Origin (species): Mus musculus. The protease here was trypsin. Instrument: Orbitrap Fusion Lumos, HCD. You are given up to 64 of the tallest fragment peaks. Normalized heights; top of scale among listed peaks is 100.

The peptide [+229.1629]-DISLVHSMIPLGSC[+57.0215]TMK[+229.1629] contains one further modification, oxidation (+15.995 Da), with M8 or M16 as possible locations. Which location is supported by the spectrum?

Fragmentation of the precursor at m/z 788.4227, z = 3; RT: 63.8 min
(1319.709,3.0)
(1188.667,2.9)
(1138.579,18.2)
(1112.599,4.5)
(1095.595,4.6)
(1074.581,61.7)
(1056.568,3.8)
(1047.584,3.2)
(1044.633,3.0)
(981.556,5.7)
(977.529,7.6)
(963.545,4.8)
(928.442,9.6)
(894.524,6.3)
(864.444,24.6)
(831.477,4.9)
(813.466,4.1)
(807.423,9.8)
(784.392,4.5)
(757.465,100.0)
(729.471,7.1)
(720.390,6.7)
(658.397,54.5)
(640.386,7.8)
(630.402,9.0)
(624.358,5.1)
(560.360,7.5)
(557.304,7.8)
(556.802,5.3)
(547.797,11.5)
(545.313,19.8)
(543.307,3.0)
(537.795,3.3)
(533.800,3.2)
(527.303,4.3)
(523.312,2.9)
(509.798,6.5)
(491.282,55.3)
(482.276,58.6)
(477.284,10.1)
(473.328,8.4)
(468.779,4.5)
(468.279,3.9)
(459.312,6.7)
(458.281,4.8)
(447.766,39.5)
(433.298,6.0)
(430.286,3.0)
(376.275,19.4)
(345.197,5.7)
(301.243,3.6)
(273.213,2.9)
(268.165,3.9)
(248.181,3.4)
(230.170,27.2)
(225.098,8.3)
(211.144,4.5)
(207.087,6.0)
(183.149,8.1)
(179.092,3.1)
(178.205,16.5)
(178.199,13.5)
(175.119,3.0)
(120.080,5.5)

[+229.1629]-DISLVHSMIPLGSC[+57.0215]TM[+15.9949]K[+229.1629], modified at M16. M16 fits b8++ at 556.802, y6 at 928.442 and y8 at 1138.579; the alternative, M8, fails to.

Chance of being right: 99%
Fragment ions:
757.47 b5
1074.58 y8-CH4SO
482.28 b7-H2O++
491.28 b7++
658.40 b4
447.77 b6++
230.17 cleaved tag
864.44 y6-CH4SO
545.31 b3
376.28 y1
1138.58 y8
547.80 b8-H2O++
807.42 y5-CH4SO
928.44 y6
630.40 a4
225.10 int HS
183.15 int IP-CO
640.39 b4-H2O
977.53 y7-CH4SO
560.36 y3-CH4SO
729.47 a5
720.39 y4-CH4SO
459.31 y2-CH4SO
894.52 b6
207.09 int HS-H2O
981.56 b7
345.20 b1
556.80 b8++
624.36 y3
458.28 b2
963.55 b7-H2O
1112.60 b8
784.39 y4
211.14 int IP
527.30 b3-H2O
268.17 int PLG
430.29 a2
523.31 y2